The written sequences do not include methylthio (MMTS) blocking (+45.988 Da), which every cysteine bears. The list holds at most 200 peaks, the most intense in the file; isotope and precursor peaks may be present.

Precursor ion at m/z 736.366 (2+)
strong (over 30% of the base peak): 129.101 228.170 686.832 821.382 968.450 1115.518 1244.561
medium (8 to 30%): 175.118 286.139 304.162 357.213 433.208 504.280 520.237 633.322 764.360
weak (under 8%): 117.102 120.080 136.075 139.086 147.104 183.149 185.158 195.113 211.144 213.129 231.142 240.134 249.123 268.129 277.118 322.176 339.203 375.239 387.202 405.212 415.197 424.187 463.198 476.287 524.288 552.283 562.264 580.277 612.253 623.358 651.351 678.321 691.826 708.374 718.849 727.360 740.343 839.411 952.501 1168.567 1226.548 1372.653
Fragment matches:
175.118 → y1 +R
304.162 → y2 +E
433.208 → y3 +E
520.237 → y4 +S
633.322 → y5 +L
764.360 → y6 +M
821.382 → y7 +G
968.450 → y8 +F
1115.518 → y9 +F
1244.561 → y10 +E
1372.653 → y11 +K
686.832 → y11^2+
228.170 → b2 +VK
357.213 → b3 +E
504.280 → b4 +F
651.351 → b5 +F
708.374 → b6 +G
839.411 → b7 +M
952.501 → b8 +L
1168.567 → b10 +SE
415.197 → y3-18
1226.548 → y10-18
678.321 → y11-17^2+
211.144 → b2-17
339.203 → b3-18
476.287 → a4
623.358 → a5
727.360 → parent-18^2+
249.123 → int. EF-28
277.118 → int. EF
387.202 → int. KEF-18
405.212 → int. KEF
424.187 → int. EFF
552.283 → int. KEFF
120.080 → F immonium
Peptide call: VKEFFGMLSEER (confident)
Mods: none; Share of listed intensity explained: 77%; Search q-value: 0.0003; Source protein: F-BAR domain-containing protein (HPBE_LOCUS9834, A0A3P7ZEG5); Location: 454-465

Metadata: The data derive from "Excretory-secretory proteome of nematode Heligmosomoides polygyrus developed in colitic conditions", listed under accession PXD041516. Organism(s): Heligmosomoides polygyrus bakeri. The sample: material: excretory-secretory products; time: L4 stage (6 days post infection). Cleaved with trypsin. Spectra were acquired on LTQ Orbitrap Elite.